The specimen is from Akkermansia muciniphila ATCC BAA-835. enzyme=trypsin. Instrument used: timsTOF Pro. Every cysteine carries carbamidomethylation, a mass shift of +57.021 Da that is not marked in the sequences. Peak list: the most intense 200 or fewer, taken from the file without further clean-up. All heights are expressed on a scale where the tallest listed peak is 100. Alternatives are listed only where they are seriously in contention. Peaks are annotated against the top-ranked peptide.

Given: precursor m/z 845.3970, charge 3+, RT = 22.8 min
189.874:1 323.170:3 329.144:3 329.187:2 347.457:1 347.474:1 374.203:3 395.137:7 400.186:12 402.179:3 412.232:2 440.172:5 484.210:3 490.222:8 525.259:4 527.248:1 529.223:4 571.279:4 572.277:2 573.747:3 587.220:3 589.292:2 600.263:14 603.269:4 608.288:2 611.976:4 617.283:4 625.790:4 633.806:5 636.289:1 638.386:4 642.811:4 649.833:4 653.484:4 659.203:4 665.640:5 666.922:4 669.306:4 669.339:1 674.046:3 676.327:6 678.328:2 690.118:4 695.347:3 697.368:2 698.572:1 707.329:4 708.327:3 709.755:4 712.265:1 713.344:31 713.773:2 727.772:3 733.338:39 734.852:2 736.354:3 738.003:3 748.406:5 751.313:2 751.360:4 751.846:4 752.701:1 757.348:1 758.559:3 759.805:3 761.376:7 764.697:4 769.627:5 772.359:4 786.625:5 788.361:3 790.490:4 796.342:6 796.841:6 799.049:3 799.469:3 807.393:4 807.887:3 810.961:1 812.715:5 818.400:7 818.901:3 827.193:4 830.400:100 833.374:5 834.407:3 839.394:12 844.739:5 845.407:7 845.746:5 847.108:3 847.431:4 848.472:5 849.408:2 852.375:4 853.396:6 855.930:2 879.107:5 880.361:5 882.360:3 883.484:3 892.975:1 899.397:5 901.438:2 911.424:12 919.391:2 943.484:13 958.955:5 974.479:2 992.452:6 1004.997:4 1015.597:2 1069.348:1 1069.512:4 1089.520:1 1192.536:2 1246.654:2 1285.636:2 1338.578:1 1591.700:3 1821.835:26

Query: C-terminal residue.
Arginine, i.e. R.

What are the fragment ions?
329.144 → b4
395.137 → int. SFC
400.186 → b5
490.222 → y4
529.223 → b6
571.279 → y5-H2O
572.277 → y5-H2O 13C
589.292 → y5
600.263 → b7
617.283 → y11-NH3^2
625.790 → y11^2
669.306 → y12^2
676.327 → y6
695.347 → b8-H2O
713.344 → b8
733.338 → y7
818.400 → y15^2
818.901 → y15^2 13C
830.400 → y8
839.394 → prec-H2O^3
899.397 → b10
911.424 → y17^2
943.484 → y9
958.955 → y18-H2O^2
1069.512 → b12
1591.700 → b16
1821.835 → y17

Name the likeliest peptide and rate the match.
AADAAEAIGEGLQSFCIPGSVADER (confidence 99%)

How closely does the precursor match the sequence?
m/z (calc) = 845.3991; error = -2.5 ppm.

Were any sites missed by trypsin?
Zero missed sites.

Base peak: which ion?
m/z 830.400 corresponds to y8, i.e. the last 8 residues (PGSVADER), charge 1+.